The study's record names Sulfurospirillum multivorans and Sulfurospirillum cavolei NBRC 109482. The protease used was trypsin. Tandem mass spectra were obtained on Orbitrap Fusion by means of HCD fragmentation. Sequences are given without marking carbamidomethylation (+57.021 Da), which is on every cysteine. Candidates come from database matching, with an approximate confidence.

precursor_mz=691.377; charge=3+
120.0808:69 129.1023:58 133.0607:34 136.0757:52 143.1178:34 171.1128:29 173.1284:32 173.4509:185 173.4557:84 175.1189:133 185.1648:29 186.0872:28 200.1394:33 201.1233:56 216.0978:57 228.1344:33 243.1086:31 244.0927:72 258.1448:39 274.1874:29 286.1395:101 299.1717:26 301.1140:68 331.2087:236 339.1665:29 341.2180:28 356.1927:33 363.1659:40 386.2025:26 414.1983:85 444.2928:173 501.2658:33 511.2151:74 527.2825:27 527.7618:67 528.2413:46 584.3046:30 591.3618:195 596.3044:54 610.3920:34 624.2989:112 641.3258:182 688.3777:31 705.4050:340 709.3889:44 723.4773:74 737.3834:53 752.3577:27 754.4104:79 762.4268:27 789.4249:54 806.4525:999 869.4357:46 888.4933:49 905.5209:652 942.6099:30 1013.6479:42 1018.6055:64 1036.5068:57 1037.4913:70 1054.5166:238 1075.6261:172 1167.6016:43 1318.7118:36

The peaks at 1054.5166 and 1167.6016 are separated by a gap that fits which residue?
Gap: 113.0850 | Match: leucine or isoleucine (L/I) | Residue mass: 113.0841

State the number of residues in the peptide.
19 amino acid residues.

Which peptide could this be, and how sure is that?
DGLQNLLDQGLVTNFLGVR
How sure: confident, 99%
Runners-up: n/a

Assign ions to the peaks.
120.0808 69 F immonium
129.1023 58 unknown
133.0607 34 unknown
136.0757 52 unknown
143.1178 34 internal GL-CO
171.1128 29 internal GL
173.1284 32 internal VT-CO
173.4509 185 unknown
173.4557 84 unknown
175.1189 133 y(1)+
185.1648 29 unknown
186.0872 28 internal QG
200.1394 33 internal NL-CO
201.1233 56 internal VT
216.0978 57 internal TN
228.1344 33 internal NL
243.1086 31 internal QN
244.0927 72 internal DQ
258.1448 39 a(3)+
274.1874 29 y(2)+
286.1395 101 b(3)+
299.1717 26 internal GLQ
301.1140 68 internal DQG
331.2087 236 y(3)+
339.1665 29 unknown
341.2180 28 internal NLL
356.1927 33 internal LQN
363.1659 40 internal TNF
386.2025 26 a(4)+
414.1983 85 b(4)+
444.2928 173 y(4)+
501.2658 33 unknown
511.2151 74 b(5)-NH3+
527.2825 27 unknown
527.7618 67 unknown
528.2413 46 b(5)+
584.3046 30 unknown
591.3618 195 y(5)+
596.3044 54 unknown
610.3920 34 unknown
624.2989 112 b(6)-NH3+
641.3258 182 b(6)+
688.3777 31 y(6)-NH3+
705.4050 340 y(6)+
709.3889 44 unknown
723.4773 74 unknown
737.3834 53 b(7)-NH3+
752.3577 27 unknown
754.4104 79 b(7)+
762.4268 27 unknown
789.4249 54 y(7)-NH3+
806.4525 999 y(7)+
869.4357 46 b(8)+
888.4933 49 y(8)-NH3+
905.5209 652 y(8)+
942.6099 30 unknown
1013.6479 42 unknown
1018.6055 64 y(9)+
1036.5068 57 b(10)-H2O+
1037.4913 70 b(10)-NH3+
1054.5166 238 b(10)+
1075.6261 172 y(10)+
1167.6016 43 b(11)+
1318.7118 36 y(12)+

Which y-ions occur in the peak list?
y1, y2, y3, y4, y5, y6, y7, y8, y9, y10 and y12.